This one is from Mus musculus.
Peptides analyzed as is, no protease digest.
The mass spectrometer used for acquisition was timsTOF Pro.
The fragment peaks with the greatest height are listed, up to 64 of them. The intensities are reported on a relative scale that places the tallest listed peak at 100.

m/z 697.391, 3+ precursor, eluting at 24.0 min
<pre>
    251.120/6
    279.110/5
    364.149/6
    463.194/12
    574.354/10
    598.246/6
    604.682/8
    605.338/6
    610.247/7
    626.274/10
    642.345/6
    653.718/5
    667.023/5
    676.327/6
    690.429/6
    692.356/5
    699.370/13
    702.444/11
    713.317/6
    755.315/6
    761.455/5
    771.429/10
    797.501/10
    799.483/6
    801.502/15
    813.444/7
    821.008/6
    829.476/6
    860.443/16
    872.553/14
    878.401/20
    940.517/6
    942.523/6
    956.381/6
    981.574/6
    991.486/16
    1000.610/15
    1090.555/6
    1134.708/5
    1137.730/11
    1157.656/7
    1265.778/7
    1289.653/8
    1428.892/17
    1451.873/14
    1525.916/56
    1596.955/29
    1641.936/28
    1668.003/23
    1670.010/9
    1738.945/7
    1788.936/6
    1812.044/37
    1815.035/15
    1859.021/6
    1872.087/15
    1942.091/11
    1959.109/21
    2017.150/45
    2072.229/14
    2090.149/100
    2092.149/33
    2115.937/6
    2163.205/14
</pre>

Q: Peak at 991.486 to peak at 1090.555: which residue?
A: The separation is 99.069, consistent with valine (V) at residue mass 99.068.

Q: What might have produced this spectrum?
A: {"MFGIDKDAIVQAVKGLVTKG": "99%"}

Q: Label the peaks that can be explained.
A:
574.354 y6
702.444 y7
801.502 y8
872.553 y9
1000.610 y10
1641.936 y16
1812.044 y18
1959.109 y19
279.110 b2
878.401 b8
991.486 b9
1090.555 b10
1289.653 b12
1265.778 y13-H2O
1942.091 y19-NH3
251.120 a2
2090.149 precursor
Probably mixed in: MMTVYFGSGFAAPFFIVRHQLLKK/4 at m/z 697.88, with y13 1596.955, y14 1668.003, y16 1872.087, y19 2163.205